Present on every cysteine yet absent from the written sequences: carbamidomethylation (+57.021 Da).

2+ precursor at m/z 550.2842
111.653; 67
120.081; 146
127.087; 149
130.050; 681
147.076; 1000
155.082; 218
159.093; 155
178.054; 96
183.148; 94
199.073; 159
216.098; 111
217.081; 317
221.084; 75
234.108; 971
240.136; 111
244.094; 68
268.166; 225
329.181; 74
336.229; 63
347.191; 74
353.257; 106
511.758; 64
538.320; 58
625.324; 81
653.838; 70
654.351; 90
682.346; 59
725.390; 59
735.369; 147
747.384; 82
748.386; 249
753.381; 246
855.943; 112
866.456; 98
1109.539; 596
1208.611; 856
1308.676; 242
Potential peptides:
1. GPLLEDGALSQ (99%)
Elemental formula: C47H78N12O18
Explained intensity: 58%
Cleavages seen: 7 of 10
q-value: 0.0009
Fragment annotation:
* 147.08 = y1
* 234.11 = y2
* 347.19 = y3
* 155.08 = b2
* 268.17 = b3
* 625.32 = b6
* 682.35 = b7
* 753.38 = b8
* 866.46 = b9
* 130.05 = y1-NH3
* 216.10 = y2-H2O
* 217.08 = y2-NH3
* 329.18 = y3-H2O
* 735.37 = b8-H2O
* 127.09 = a2
* 654.35 = a7
* 725.39 = a8
* 244.09 = int DGA

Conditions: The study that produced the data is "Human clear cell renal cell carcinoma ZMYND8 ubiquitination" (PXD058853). Sample: Homo sapiens. The study asks how the ubiquitin ligase adaptor SPOP modifies ZMYND8 in clear cell renal cell carcinoma and drives mTOR inhibitor resistance. For this dataset, tagged ZMYND8 was co-expressed with ubiquitin and SPOP in 293T cells and immunopurified (anti-HA or anti-Flag) to map ubiquitination sites. The sample: strain: HEK293T; material: cell lysate immunoprecipitate; genotype: overexpression of tagged ZMYND8, ubiquitin and SPOP. Protease for the digest: trypsin. Acquired on LTQ Orbitrap Elite. These are deconvoluted peaks, so an ion of higher charge, the precursor included, can appear at its 1+ m/z.